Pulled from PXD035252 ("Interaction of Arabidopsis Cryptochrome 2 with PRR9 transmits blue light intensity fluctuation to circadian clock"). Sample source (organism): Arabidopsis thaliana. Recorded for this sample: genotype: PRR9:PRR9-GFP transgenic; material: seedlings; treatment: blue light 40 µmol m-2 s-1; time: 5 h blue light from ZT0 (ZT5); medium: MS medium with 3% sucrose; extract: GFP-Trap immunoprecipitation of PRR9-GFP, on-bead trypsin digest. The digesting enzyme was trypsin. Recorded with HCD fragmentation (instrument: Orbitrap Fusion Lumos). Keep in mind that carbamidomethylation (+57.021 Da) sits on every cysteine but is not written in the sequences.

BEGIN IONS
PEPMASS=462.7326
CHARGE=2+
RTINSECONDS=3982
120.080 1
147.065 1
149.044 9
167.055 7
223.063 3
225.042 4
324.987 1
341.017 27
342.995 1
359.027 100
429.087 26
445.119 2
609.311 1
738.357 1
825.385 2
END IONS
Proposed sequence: VSETWFR, probability 0.90
Chemical formula: C43H61N11O12
Theoretical neutral mass: 923.4501 Da
Explained intensity: 3%
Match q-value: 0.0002
Fragment ions: 825.385 -> y(6); 120.080 -> immonium F; 609.311 -> y(4); 738.357 -> y(5)